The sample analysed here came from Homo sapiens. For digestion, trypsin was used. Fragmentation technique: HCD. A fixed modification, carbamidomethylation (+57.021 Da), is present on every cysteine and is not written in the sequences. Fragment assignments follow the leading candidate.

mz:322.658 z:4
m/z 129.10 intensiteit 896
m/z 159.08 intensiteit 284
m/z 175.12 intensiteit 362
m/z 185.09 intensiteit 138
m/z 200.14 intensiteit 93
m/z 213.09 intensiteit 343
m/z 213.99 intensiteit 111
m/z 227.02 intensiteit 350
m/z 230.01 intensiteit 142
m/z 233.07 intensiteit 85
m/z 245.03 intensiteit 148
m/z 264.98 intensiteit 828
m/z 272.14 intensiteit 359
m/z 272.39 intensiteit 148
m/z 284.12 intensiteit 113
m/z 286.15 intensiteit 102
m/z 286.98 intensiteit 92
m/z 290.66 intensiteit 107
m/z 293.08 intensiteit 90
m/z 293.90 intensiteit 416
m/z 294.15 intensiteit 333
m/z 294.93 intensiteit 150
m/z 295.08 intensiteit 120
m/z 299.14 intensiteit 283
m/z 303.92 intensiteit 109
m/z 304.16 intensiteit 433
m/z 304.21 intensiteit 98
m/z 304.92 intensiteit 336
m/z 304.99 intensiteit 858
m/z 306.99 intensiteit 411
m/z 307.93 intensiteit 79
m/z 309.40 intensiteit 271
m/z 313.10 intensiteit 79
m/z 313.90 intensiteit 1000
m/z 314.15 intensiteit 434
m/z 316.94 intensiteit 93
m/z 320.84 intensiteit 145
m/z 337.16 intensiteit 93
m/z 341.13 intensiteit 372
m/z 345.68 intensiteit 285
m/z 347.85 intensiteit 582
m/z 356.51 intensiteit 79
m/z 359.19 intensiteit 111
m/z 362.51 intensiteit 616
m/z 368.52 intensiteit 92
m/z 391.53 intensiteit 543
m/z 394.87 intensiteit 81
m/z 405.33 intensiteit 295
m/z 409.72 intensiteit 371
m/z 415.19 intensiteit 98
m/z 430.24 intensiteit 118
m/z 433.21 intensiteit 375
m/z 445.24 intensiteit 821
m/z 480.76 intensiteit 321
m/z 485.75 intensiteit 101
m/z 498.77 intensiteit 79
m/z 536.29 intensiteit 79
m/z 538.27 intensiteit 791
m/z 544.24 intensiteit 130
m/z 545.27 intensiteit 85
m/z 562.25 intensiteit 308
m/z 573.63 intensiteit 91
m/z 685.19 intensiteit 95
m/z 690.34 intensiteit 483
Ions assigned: 175.12 y1 +R, 304.16 y2 +E, 433.21 y3 +E, 562.25 y4 +E, 690.34 y5 +K, 345.68 y5(2+), 409.72 y6(2+) +K, 445.24 y7(2+) +A, 480.76 y8(2+) +A, 320.84 y8(3+), 538.27 y9(2+) +D, 359.19 y9(3+), 391.53 y10(3+) +P, 293.90 y10(4+), 213.09 b2 +DP, 286.15 y2-H2O, 415.19 y3-H2O, 544.24 y4-H2O, 337.16 y5-NH3(2+), 185.09 a2, 284.12 internal PDA, 294.15 y10(4+) iso1
Interpretation: DPDAAKKEEER
Estimated probability: 90%
Modifications: none; Elemental formula: C52H86N16O22; Theoretical neutral mass: 1286.6103 Da; Matched intensity: 40%; Protein: Complexin-1 (CPLX1, O14810); Residues: 27-37; Taxon: Homo sapiens; Precursor neutral mass: 1286.603 Da